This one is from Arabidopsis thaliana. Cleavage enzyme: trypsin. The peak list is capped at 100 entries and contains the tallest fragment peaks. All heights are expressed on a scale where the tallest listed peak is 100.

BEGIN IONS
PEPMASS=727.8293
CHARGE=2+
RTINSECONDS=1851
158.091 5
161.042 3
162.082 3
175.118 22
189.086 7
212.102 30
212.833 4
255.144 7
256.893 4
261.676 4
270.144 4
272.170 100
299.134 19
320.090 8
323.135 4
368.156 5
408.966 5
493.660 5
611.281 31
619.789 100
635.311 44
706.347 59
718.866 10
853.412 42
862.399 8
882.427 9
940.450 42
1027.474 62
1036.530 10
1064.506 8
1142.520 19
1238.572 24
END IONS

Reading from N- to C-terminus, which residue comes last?
That is arginine (R).

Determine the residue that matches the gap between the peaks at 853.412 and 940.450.
The difference is 87.038, which corresponds to serine (S), residue mass 87.032.

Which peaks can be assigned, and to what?
ion	m/z
y1	175.118
y6	635.311
y7	706.347
y8	853.412
y9	940.450
y10	1027.474
y12	1238.572
y12(2+)	619.789
y1-17	158.091
y12-17(2+)	611.281
a2	189.086
int PN	212.102
int PNS	299.134

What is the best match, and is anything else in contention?
SEPNSSFAGSTSQR (0.99)